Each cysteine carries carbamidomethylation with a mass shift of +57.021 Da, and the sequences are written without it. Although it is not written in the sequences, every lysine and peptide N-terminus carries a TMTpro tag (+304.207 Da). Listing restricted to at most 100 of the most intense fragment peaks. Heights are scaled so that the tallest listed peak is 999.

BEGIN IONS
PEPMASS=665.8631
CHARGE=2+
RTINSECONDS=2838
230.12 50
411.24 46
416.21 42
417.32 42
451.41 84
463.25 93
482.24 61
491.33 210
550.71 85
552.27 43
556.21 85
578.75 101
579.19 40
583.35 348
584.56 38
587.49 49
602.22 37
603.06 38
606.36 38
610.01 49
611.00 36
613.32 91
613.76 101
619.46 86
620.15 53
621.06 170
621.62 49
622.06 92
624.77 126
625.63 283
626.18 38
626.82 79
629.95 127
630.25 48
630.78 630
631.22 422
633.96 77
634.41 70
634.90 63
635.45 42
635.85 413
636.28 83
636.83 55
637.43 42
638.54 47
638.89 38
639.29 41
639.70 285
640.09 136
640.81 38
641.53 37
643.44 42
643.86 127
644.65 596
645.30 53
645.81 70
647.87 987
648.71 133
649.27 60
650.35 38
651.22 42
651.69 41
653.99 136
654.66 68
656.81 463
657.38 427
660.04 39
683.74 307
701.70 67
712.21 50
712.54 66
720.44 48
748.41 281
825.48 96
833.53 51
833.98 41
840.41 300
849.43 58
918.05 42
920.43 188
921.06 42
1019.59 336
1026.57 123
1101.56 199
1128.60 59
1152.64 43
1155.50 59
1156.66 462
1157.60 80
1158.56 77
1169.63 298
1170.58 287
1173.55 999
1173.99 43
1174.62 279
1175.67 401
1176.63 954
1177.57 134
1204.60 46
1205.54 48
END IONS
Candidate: WQETAVHR
Chance of being right: 0.99
Alternatives: -
Mods: only the fixed ones
Formula: C53[13C]7H92N16[15N]2O16
Calculated mass: 1329.7114 Da
Matched intensity: 20%
Backbone bonds with an ion: 7 of 7
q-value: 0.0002
From protein: Phage integrase family protein (KY5_2584, A0A291Q7M3)
Protein's organism: Streptomyces formicae
Precursor neutral mass: 1329.712 Da
Residues whose order the peaks leave open: none
Identified fragments:
y3	411.24
a1	463.25
y4	482.24
b1	491.33
y5	583.35
b2	619.46
precursor-H2O²⁺	656.81
a3	720.44
b3	748.41
y7	840.41
b4	849.43
b5	920.43
b6	1019.59
a7	1128.60
b7	1156.66
b7 isotope	1157.60

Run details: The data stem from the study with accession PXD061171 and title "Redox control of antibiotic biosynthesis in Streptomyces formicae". Sample source (organism): Streptomyces formicae. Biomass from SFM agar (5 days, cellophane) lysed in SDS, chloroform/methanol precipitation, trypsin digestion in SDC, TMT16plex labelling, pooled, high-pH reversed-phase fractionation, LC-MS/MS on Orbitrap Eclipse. Sample conditions: material: whole-cell biomass; medium: SFM agar; time: 5 days growth. The protease used was trypsin. The peptide ions were fragmented by CID; the mass spectrometer was Orbitrap Eclipse. MS2 resolution: low (0.5 m/z tolerance).